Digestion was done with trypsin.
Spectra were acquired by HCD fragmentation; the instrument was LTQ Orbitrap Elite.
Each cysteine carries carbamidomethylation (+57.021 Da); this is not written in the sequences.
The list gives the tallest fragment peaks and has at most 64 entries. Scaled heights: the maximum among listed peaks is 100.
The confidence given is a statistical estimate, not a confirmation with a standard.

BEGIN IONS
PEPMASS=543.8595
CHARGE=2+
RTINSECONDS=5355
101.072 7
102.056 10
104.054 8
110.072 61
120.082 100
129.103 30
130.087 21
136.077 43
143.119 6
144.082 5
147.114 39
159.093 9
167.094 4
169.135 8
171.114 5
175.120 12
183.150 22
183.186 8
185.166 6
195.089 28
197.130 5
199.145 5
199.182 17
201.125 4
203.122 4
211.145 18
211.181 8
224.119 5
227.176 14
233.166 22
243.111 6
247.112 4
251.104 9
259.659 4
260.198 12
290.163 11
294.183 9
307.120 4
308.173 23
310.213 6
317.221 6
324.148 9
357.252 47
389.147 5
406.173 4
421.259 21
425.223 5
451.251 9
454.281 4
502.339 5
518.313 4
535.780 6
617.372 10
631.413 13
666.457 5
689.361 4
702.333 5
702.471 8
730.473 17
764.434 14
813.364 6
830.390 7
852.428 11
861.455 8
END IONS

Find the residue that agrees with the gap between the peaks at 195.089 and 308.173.
The residue matching the gap of 113.084 is leucine or isoleucine (L/I), residue mass 113.084.

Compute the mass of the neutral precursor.
Applying (m/z − 1.00728) × 2 yields 1085.704 Da.

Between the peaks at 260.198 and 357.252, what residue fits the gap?
Observed 97.054, residue mass 97.053, matched to proline (P).

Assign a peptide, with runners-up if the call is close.
HGILPLVPLK, 99%

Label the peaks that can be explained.
110.072: immonium H | 129.103: y1-H2O | 130.087: y1-NH3 | 147.114: y1 | 167.094: a2 | 195.089: b2 | 259.659: b5(2+) | 260.198: y2 | 290.163: b3-H2O | 308.173: b3 | 310.213: internal-PLV | 357.252: y3 | 421.259: b4 | 518.313: b5 | 666.457: y6

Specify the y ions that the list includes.
y1, y2, y3 and y6.

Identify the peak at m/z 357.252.
For m/z 357.252, the assignment is y3: the last 3 residues (PLK), charge 1+.

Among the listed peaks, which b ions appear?
b2, b3, b4 and b5.